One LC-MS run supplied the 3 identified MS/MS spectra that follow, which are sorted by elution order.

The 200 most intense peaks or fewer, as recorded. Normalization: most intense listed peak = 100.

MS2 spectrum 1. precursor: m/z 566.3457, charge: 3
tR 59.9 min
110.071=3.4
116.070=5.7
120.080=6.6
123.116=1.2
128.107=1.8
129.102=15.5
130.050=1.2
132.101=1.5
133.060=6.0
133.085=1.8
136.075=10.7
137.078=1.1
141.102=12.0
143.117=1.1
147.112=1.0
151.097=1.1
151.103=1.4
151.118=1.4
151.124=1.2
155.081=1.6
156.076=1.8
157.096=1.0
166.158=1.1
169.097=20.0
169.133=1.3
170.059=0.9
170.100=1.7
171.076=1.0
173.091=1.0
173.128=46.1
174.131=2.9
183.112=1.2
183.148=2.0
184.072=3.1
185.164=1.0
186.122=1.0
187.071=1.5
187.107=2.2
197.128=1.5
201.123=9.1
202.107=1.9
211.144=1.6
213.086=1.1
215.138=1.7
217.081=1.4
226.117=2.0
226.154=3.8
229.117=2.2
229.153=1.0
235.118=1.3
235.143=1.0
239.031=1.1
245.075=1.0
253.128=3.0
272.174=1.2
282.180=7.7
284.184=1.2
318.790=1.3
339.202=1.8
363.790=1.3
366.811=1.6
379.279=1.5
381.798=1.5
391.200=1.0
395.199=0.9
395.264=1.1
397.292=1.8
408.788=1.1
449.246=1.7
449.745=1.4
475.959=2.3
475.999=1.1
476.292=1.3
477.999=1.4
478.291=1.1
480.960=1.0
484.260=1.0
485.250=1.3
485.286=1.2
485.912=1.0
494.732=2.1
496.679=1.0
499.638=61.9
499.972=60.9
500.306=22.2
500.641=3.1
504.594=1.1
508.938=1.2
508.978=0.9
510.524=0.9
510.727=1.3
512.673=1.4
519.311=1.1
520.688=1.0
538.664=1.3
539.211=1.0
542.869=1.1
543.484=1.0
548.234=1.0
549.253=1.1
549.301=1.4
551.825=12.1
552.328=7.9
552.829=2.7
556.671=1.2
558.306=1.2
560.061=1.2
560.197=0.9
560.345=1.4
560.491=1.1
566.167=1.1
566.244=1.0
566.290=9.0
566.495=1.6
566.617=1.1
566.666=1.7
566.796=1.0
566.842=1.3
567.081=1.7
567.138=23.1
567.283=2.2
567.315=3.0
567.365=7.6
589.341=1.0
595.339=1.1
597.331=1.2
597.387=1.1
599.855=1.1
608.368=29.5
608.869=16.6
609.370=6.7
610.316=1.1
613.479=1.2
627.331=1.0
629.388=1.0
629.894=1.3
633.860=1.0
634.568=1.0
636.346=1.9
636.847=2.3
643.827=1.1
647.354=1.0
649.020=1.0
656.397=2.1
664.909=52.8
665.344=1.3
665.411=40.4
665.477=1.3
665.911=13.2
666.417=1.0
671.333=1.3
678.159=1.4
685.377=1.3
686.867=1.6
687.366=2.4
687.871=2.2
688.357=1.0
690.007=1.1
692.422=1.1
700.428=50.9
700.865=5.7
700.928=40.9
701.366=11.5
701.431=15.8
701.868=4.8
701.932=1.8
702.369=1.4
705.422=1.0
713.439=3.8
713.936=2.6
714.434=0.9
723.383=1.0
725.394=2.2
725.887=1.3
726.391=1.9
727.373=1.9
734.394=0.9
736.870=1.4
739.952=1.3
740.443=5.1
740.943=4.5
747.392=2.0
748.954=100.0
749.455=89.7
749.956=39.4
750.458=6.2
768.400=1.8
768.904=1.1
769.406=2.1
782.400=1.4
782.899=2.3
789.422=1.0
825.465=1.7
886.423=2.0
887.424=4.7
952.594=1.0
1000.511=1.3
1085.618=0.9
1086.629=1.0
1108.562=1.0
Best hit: SIPAILFLPRKRSQA [90%]
Marked peaks: 120.080 = immonium F; 141.102 = PA-CO internal; 169.097 = PA internal; 170.100 = PA internal iso1; 173.128 = a2; 174.131 = a2 iso1; 183.112 = b2-H2O; 183.148 = IP-CO internal; 201.123 = b2; 211.144 = IP internal; 282.180 = IPA internal; 395.264 = IPAI internal; 478.291 = y8^2+; 499.638 = y13^3+; 499.972 = y13^3+ iso1; 500.306 = y13^3+ iso2; 500.641 = y13^3+ iso3; 551.825 = y9^2+; 552.328 = y9^2+ iso1; 552.829 = y9^2+ iso2; 560.345 = parent-H2O^3+; 589.341 = y5; 599.855 = y10-NH3^2+; 608.368 = y10^2+; 608.869 = y10^2+ iso1; 609.370 = y10^2+ iso2; 656.397 = y11-NH3^2+; 664.909 = y11^2+; 665.411 = y11^2+ iso1; 665.911 = y11^2+ iso2; 666.417 = y11^2+ iso3; 700.428 = y12^2+; 700.928 = y12^2+ iso1; 701.431 = y12^2+ iso2; 701.932 = y12^2+ iso3; 739.952 = y13-H2O^2+; 740.443 = y13-NH3^2+; 740.943 = y13-NH3^2+ iso1; 748.954 = y13^2+; 749.455 = y13^2+ iso1; 749.956 = y13^2+ iso2; 750.458 = y13^2+ iso3; 825.465 = y7-NH3; 1085.618 = y9-NH3; 1086.629 = y9-NH3 iso1

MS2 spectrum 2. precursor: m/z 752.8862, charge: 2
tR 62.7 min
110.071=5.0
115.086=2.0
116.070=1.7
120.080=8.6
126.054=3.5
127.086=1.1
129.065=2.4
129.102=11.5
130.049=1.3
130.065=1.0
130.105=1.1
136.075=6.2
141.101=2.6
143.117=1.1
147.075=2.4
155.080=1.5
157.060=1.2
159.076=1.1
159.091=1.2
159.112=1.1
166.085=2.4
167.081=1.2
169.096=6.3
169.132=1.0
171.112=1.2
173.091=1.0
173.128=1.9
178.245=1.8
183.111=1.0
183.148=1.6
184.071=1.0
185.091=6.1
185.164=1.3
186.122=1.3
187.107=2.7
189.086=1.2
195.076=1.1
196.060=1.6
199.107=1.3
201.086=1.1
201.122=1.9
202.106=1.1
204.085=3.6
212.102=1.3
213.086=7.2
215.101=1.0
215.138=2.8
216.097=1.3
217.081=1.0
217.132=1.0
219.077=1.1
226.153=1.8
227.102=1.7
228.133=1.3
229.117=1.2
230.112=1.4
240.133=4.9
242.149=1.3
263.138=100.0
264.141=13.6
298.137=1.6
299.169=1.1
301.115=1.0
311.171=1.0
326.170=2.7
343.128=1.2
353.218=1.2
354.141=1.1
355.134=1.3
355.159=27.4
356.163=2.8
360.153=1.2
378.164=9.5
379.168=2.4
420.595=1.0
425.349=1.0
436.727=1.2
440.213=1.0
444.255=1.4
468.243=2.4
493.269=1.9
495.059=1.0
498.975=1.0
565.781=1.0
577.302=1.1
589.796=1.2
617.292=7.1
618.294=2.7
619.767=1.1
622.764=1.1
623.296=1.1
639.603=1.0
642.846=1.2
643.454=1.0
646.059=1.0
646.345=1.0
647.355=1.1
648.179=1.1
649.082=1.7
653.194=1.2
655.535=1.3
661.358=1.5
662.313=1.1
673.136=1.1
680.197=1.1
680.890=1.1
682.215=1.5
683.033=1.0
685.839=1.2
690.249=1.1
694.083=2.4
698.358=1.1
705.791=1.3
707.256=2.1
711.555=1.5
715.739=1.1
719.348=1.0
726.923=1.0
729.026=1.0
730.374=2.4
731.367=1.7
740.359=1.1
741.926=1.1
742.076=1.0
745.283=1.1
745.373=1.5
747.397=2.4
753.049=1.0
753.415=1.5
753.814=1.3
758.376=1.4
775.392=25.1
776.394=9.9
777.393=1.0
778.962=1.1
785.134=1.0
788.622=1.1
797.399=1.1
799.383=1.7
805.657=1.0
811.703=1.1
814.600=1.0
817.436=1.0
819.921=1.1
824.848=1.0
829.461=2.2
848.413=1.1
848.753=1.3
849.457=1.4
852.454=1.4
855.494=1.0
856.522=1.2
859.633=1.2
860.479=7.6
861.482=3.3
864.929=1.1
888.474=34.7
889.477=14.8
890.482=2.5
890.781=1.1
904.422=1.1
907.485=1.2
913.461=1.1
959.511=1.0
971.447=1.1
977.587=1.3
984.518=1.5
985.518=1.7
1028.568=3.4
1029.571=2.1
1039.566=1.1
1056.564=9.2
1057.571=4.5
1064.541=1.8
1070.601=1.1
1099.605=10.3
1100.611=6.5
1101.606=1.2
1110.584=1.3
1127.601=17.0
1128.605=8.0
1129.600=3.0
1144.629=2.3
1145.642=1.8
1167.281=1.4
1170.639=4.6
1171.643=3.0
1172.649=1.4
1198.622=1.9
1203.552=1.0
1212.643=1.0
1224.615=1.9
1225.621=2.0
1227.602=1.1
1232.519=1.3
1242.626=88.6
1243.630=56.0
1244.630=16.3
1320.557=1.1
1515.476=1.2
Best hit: LSSRTTELPAADPF [99%]
Marked peaks: 120.080 = immonium F; 141.101 = PA-CO internal; 166.085 = y1; 169.096 = PA internal; 173.128 = a2; 183.111 = b2-H2O; 185.091 = DP-CO internal; 201.122 = b2; 213.086 = DP internal; 240.133 = PAA internal; 263.138 = y2; 264.141 = y2 iso1; 353.218 = LPAA internal; 355.159 = PAAD internal; 356.163 = PAAD internal iso1; 360.153 = y3-H2O; 378.164 = y3; 379.168 = y3 iso1; 444.255 = b4; 493.269 = b9^2+; 617.292 = y6; 618.294 = y6 iso1; 646.345 = b6; 730.374 = y7; 747.397 = a7; 775.392 = b7; 776.394 = b7 iso1; 777.393 = b7 iso2; 860.479 = a8; 861.482 = a8 iso1; 888.474 = b8; 889.477 = b8 iso1; 890.482 = b8 iso2; 985.518 = b9; 1028.568 = a10; 1029.571 = a10 iso1; 1056.564 = b10; 1057.571 = b10 iso1; 1099.605 = a11; 1100.611 = a11 iso1; 1101.606 = a11 iso2; 1110.584 = b11-NH3; 1127.601 = b11; 1128.605 = b11 iso1; 1129.600 = b11 iso2; 1224.615 = b12-H2O; 1225.621 = b12-H2O iso1; 1242.626 = b12; 1243.630 = b12 iso1; 1244.630 = b12 iso2

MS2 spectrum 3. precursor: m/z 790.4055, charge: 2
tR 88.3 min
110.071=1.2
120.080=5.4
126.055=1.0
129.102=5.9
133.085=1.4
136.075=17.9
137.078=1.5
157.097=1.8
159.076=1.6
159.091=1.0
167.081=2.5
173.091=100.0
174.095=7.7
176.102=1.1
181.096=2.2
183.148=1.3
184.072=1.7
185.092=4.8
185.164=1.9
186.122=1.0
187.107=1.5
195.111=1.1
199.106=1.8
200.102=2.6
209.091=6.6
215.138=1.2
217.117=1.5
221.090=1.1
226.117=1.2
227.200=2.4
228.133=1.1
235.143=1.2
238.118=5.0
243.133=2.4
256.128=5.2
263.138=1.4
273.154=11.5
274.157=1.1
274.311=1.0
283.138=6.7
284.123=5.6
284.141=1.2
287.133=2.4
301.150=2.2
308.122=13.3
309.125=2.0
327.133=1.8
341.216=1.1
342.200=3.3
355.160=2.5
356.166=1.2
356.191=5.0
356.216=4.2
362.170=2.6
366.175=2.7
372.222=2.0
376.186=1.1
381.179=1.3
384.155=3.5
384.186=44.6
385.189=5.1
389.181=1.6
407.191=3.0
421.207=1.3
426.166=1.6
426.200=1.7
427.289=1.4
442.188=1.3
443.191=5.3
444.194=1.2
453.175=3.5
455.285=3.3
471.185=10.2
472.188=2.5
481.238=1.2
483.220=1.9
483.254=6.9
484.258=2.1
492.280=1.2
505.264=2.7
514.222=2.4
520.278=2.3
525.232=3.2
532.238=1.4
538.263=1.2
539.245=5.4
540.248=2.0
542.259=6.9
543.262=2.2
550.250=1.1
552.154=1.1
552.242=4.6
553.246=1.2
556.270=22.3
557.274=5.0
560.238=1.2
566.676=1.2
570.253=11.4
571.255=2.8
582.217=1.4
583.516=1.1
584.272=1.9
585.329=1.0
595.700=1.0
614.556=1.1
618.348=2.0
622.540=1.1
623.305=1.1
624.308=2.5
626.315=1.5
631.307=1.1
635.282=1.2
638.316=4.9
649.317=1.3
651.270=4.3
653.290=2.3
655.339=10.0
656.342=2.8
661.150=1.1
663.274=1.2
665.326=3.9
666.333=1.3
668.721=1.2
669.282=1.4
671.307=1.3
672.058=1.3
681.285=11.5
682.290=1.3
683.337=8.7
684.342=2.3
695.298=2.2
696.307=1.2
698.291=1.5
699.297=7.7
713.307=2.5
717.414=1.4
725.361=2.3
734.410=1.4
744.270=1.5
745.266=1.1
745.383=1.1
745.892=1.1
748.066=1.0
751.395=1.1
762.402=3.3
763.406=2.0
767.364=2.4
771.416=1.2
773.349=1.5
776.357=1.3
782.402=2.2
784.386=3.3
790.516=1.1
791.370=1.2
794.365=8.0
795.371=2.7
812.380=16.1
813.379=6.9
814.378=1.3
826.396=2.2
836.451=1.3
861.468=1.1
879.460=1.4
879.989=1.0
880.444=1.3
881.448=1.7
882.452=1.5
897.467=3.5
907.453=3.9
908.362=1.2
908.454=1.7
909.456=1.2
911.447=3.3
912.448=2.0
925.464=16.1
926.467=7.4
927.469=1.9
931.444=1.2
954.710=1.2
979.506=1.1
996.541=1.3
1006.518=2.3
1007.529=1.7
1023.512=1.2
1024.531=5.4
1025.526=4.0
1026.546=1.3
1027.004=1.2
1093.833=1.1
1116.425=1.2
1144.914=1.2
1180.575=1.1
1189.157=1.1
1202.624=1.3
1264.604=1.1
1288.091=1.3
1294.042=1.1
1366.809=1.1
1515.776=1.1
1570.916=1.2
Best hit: SGYYVLELVPSAQPG [99%]
Marked peaks: 136.075 = immonium Y; 137.078 = immonium Y iso1; 157.097 = PS-CO internal; 159.076 = SA internal; 167.081 = PS-H2O internal; 173.091 = y2; 174.095 = y2 iso1; 185.092 = PS internal; 200.102 = AQ internal; 215.138 = LE-CO internal; 221.090 = GY internal; 226.117 = QP internal; 235.143 = YV-CO internal; 238.118 = PSA-H2O internal; 243.133 = LE internal; 256.128 = PSA internal; 263.138 = YV internal; 283.138 = y3-H2O; 284.123 = y3-NH3; 284.141 = y3-H2O iso1; 287.133 = SAQ internal; 301.150 = y3; 308.122 = b3; 309.125 = b3 iso1; 327.133 = YY internal; 342.200 = VLE internal; 355.160 = y4-NH3; 356.166 = y4-NH3 iso1; 356.216 = LEL internal; 384.155 = GYY internal; 384.186 = PSAQ internal; 385.189 = PSAQ internal iso1; 426.200 = YYV internal; 442.188 = y5-NH3; 443.191 = a4; 444.194 = a4 iso1; 453.175 = b4-H2O; 455.285 = VLEL internal; 471.185 = b4; 472.188 = b4 iso1; 481.238 = PSAQP internal; 483.220 = GYYV internal; 505.264 = YVLE internal; 538.263 = y6-H2O; 539.245 = y6-NH3; 540.248 = y6-NH3 iso1; 542.259 = a5; 543.262 = a5 iso1; 552.242 = b5-H2O; 553.246 = b5-H2O iso1; 556.270 = y6; 557.274 = y6 iso1; 570.253 = b5; 571.255 = b5 iso1; 638.316 = y7-NH3; 655.339 = y7; 656.342 = y7 iso1; 665.326 = b6-H2O; 666.333 = b6-H2O iso1; 683.337 = b6; 684.342 = b6 iso1; 751.395 = y8-NH3; 784.386 = a7; 794.365 = b7-H2O; 795.371 = b7-H2O iso1; 812.380 = b7; 813.379 = b7 iso1; 814.378 = b7 iso2; 879.460 = y9-H2O; 880.444 = y9-NH3; 897.467 = y9; 907.453 = b8-H2O; 908.454 = b8-H2O iso1; 909.456 = b8-H2O iso2; 925.464 = b8; 926.467 = b8 iso1; 927.469 = b8 iso2; 996.541 = a9; 1006.518 = b9-H2O; 1007.529 = b9-H2O iso1; 1024.531 = b9; 1025.526 = b9 iso1

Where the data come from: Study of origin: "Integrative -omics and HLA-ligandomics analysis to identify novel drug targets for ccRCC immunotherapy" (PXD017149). Taxon: Homo sapiens. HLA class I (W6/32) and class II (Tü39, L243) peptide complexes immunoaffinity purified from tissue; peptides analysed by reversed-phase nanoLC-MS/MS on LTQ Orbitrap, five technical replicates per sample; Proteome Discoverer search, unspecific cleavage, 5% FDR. Conditions of this sample: material: tumor tissue; clinical group: clear cell renal cell carcinoma; extract: HLA class II peptides (Tü39 and L243 immunoprecipitation). Protease: none. Setup: LTQ Orbitrap, HCD.